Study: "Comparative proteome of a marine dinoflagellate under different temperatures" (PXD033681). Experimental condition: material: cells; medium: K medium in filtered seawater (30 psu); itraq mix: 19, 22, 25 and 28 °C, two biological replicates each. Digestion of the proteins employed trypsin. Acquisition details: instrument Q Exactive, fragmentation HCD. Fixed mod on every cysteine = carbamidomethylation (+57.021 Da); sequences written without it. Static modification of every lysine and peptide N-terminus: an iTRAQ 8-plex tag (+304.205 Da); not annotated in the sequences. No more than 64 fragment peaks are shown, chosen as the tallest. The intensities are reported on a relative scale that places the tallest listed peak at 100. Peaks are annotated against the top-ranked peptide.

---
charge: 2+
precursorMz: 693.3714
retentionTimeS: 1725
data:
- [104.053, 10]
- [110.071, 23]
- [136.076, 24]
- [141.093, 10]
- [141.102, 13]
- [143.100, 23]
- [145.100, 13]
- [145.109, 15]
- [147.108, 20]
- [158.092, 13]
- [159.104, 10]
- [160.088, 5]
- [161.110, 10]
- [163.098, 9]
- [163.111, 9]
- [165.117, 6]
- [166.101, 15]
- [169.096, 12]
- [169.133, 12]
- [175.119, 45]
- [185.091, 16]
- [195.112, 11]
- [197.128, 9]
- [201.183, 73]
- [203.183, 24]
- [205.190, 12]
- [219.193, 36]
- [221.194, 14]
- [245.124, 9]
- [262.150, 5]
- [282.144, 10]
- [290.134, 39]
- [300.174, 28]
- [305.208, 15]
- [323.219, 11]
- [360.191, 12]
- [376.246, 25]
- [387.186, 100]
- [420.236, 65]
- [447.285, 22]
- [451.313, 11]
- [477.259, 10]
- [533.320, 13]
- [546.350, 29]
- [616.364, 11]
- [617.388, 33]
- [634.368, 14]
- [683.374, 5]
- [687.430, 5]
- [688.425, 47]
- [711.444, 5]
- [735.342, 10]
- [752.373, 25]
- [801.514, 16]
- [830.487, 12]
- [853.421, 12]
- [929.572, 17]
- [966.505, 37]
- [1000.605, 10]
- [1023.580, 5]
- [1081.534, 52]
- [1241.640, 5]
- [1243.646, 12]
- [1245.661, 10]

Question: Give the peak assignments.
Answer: 175.119 -> y_1 +R | 262.150 -> y_2 +S | 752.373 -> y_6 | 853.421 -> y_7 +T | 966.505 -> y_8 +L | 420.236 -> b_1 +D | 533.320 -> b_2 +L | 634.368 -> b_3 +T | 830.487 -> b_5 +PV | 158.092 -> y_1-17 | 245.124 -> y_2-17 | 735.342 -> y_6-17 | 616.364 -> b_3-18 | 360.191 -> internal-PVY | 104.053 -> Imm-M | 136.076 -> Imm-Y

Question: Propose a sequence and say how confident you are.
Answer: DLTPVYMSR
Assignment confidence: 0.99

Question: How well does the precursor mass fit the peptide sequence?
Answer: By calculation the m/z is 693.3736, which means an error of -3.2 ppm.